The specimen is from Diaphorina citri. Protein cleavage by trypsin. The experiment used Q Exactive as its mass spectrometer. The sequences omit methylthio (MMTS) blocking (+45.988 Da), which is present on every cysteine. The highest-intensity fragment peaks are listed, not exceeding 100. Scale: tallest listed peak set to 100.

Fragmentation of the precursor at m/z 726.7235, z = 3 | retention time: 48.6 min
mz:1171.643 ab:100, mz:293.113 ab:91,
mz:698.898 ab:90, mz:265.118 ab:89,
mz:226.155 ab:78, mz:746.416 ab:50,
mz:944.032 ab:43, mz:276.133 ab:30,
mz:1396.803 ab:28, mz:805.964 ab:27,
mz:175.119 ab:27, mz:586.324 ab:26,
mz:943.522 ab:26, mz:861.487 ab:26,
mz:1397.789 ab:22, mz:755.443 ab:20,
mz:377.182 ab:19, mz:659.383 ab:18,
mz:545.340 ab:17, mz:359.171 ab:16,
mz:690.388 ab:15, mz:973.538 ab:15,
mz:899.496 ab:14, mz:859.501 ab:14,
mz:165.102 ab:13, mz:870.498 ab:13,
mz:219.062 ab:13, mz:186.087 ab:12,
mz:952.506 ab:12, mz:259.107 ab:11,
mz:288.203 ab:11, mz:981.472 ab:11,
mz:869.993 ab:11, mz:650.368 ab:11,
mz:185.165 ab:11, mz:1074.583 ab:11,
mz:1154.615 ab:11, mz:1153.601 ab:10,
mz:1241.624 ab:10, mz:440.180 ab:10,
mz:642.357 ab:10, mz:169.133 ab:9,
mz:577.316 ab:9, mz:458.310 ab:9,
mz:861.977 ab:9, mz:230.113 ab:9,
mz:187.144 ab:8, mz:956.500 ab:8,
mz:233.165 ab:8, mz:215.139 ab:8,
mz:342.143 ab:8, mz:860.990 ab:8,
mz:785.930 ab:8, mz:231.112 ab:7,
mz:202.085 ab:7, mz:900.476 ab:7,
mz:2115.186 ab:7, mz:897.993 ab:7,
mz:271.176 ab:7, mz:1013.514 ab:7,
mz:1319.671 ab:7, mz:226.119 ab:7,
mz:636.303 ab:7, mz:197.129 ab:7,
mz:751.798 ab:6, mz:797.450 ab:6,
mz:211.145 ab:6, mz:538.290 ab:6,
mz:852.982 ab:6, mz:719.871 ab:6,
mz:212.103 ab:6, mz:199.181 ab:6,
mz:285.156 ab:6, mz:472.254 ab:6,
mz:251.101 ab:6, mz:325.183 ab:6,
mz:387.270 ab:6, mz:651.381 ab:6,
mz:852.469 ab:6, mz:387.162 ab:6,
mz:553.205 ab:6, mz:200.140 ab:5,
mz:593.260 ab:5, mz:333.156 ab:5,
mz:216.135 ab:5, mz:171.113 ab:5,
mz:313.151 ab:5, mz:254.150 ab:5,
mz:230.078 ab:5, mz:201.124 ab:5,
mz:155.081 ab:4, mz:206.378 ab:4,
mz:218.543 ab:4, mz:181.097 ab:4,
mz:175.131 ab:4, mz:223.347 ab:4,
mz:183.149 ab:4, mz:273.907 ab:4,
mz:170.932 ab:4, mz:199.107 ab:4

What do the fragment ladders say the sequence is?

The neutral mass of the precursor (m/z 726.7235, 3+) is 2177.149 Da.

In the y series, reading runs from the C-terminus and begins at water plus a proton (19.018):
y1 175.119: +156.101 = R
y2 288.203: +113.084 = L/I
y3 387.270: +99.067 = V
y4 458.310: +71.040 = A
y5 545.340: +87.030 = S
y6 659.383: +114.043 = N
y7 746.416: +87.033 = S
y8 859.501: +113.085 = L/I
y9 973.538: +114.037 = N
y10 1074.583: +101.045 = T
y11 1171.643: +97.060 = P
y13 1396.803: +225.160 = a gap that could be K + P
Final y -> MH+: 781.35 = a gap, not read here

Starting from a proton (1.007), the b series reads from the N-terminus:
b2 293.113: +292.106 = a gap that could be E + Y
b3 440.180: +147.067 = F
b 1319.671: +879.491 = a gap, not read here

b 440.180 plus y 1396.803 differs from the neutral mass plus two protons by 342.18 = a gap that could be R + W

Partial sequence: [292.106 Da]F[342.18 Da][225.160 Da]PTNLSNSAVLR. L = Leu or Ile.

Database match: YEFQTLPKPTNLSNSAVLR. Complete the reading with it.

292.106: YE, 292.106 by calculation
342.18: QTL, 342.190 by calculation
225.160: PK, 225.148 by calculation
Whole peptide: calculated 2177.148 Da, measured 2177.149.

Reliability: 99%
Assignments: 175.119 y1+, 288.203 y2+, 387.270 y3+, 458.310 y4+, 545.340 y5+, 659.383 y6+, 746.416 y7+, 859.501 y8+, 973.538 y9+, 1074.583 y10+, 1171.643 y11+, 586.324 y11++, 650.368 y12++, 1396.803 y13+, 698.898 y13++, 755.443 y14++, 805.964 y15++, 869.993 y16++, 943.522 y17++, 293.113 b2+, 440.180 b3+, 1319.671 b11+, 271.176 y2-NH3+, 642.357 y6-NH3+, 1154.615 y11-NH3+, 577.316 y11-H2O++, 690.388 y13-NH3++, 797.450 y15-NH3++, 860.990 y16-H2O++, 861.487 y16-NH3++, 265.118 a2+, 171.113 int. AV, 181.097 int. PT-H2O, 183.149 int. LP-CO, 187.144 int. TL-CO, 197.129 int. TL-H2O, 199.107 int. PT, 201.124 int. LS, 211.145 int. LP, 212.103 int. QT-H2O, 215.139 int. TL, 226.155 int. PK, 230.113 int. QT, 276.133 int. FQ, 313.151 int. PTN, 359.171 int. FQT-H2O, 377.182 int. FQT, 651.381 int. PKPTNL, 870.498 y16++ isotope, 944.032 y17++ isotope